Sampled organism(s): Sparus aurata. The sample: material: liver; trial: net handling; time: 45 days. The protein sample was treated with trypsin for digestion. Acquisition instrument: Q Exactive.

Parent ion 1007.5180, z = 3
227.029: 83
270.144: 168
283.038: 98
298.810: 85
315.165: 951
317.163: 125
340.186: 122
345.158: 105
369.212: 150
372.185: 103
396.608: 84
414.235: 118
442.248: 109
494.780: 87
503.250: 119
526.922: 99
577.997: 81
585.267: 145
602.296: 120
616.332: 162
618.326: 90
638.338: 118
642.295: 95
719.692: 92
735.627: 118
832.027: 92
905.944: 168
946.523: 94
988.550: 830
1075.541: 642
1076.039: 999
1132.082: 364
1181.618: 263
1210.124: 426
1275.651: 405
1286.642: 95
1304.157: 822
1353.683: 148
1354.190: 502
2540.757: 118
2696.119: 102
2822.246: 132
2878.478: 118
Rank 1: SNLVGMGVIPLEYLSGDTADSLGLTGRER (0.90)
Matched intensity: 74%
Bonds covered: 10 of 28
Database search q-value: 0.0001
Protein: Cytoplasmic aconitate hydratase (ACO1, A0A671UBX0)
Location: 826-854
Measured neutral mass: 3019.532 Da
Fragment assignments: y5+ 618.326 | y9+ 988.550 | y9++ 494.780 | y12+ 1275.651 | y12++ 638.338 | y17++ 905.944 | y20++ 1075.541 | y21++ 1132.082 | y22++ 1181.618 | y23++ 1210.124 | y25++ 1304.157 | y26++ 1353.683 | b3+ 315.165 | b4+ 414.235 | b6+ 602.296 | y3-H2O+ 442.248 | b6-NH3+ 585.267 | b7-NH3+ 642.295 | PLE internal 340.186 | VGMG internal 345.158 | PLEY internal 503.250 | PLEYL internal 616.332 | y20++ iso1 1076.039